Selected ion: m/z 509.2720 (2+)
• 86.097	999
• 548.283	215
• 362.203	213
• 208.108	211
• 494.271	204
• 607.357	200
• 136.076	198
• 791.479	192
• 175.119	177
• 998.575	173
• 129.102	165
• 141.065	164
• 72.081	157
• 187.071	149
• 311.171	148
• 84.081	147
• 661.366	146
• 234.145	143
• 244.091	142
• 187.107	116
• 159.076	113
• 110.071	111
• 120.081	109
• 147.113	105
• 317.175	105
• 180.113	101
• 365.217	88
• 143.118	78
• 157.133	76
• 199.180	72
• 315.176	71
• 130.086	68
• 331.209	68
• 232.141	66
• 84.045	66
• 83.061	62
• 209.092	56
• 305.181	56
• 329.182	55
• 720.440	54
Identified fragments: 147.113 y1, 234.145 y2, 305.181 y3, 362.203 y4, 548.283 y5, 661.366 y6, 187.071 b2, 244.091 b3, 129.102 y1-H2O, 130.086 y1-NH3, 159.076 a2, 84.081 imm K-NH3, 86.097 imm L/I
Best hit: ADGLLWGASK (near certain, 99%)
Mods: none; Monoisotopic mass: 1016.5291 Da; Mass error: +0.3 ppm; Explained intensity: 46%; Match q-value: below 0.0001; From protein: Putative elongation factor-1 beta,delta (A0A3Q0KBP0); Location: 181-190; Protein's organism: Schistosoma mansoni
Probable second peptide in the scan: QPALLYVGR, 2+, precursor 508.80. Ions: 175.119 y1, 232.141 y2, 331.209 y3, 494.271 y4, 607.357 y5, 720.440 y6, 791.479 y7

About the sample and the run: Origin (species): Schistosoma mansoni. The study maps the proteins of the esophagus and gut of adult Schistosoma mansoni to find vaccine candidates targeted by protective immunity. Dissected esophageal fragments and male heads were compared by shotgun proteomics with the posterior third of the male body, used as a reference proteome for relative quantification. Sample details: material: male posterior third (back end); time: adult, 45 days after mouse infection; sex: male. Digestion of the proteins employed trypsin.